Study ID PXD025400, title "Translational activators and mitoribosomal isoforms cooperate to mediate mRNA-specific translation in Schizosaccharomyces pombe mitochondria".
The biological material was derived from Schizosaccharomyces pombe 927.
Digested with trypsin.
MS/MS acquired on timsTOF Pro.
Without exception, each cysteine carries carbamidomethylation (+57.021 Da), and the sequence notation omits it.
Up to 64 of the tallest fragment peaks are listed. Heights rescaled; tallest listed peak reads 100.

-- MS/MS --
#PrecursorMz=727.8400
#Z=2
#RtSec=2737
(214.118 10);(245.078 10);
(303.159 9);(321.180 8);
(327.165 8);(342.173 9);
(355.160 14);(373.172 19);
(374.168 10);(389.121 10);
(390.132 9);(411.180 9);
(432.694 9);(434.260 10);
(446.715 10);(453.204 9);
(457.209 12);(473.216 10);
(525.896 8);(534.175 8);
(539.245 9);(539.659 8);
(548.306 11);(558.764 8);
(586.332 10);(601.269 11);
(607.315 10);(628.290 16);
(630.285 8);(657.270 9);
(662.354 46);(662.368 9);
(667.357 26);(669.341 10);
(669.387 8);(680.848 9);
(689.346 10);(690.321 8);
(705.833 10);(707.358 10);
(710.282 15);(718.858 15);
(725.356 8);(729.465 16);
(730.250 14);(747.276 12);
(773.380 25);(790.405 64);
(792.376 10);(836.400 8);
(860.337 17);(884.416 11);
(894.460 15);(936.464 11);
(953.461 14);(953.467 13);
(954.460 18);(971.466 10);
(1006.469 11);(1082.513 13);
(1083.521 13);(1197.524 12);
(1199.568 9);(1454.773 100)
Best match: GSIDEYQNNLSSK
Est. probability: 99%
PTMs: none
Calculated monoisotopic mass: 1453.6685 Da
Matched intensity: 28%
Organism: Schizosaccharomyces pombe
Residues whose order the peaks leave open: G1-I3, S11-K13
Fragment assignments: y7 790.405 | y6 662.354 | y7-NH3 773.380 | b4 373.172 | b4-H2O 355.160 | y9 13C 1083.521 | y8 953.467 | y9 1082.513 | y10 1197.524 | y5 548.306 | y4 434.260 | y3 321.180 | y12-H2O^2 690.321